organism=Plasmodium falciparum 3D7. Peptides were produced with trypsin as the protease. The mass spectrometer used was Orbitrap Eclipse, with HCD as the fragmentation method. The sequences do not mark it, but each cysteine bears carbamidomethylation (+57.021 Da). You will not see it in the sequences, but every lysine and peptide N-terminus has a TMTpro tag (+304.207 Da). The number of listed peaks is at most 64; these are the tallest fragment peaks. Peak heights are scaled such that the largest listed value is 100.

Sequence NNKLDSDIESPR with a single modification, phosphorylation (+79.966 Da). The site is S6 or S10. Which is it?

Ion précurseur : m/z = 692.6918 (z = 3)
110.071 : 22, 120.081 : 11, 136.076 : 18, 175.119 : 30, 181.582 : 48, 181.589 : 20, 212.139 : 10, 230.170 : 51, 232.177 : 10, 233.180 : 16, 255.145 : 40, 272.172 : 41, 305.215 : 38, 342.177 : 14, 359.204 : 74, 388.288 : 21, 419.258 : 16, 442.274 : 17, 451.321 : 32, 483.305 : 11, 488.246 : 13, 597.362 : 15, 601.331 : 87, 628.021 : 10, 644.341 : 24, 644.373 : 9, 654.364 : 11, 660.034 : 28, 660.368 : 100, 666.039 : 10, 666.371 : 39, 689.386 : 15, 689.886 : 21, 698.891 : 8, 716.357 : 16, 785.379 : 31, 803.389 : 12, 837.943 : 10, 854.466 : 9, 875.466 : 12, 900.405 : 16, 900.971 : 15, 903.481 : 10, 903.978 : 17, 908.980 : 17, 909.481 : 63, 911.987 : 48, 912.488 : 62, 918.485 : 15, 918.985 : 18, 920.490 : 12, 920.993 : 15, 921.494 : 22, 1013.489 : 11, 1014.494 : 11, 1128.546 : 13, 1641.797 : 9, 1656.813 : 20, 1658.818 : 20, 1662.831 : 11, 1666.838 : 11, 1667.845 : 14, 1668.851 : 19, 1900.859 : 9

Supporting ion data: y3 at 359.204, y5 at 601.331 and y6 at 716.357. Fit: S6, not S10. Modified at S6: NNKLDS(+79.97)DIESPR.

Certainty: 0.99
Fragment matches:
- y1, 175.119
- y2-NH3, 255.145
- y2, 272.172
- intact tag, 305.215
- y3-NH3, 342.177
- y3, 359.204
- b1, 419.258
- b3(2+), 483.305
- y4, 488.246
- b5(2+), 597.362
- y5, 601.331
- prec-H3PO4(3+), 660.034
- b7-H3PO4(2+), 689.386
- b7-H3PO4(2+) M+1, 689.886
- y6, 716.357
- y7-H3PO4, 785.379
- y8-H3PO4, 900.405
- y9-H3PO4, 1013.489
- y9-H3PO4 M+1, 1014.494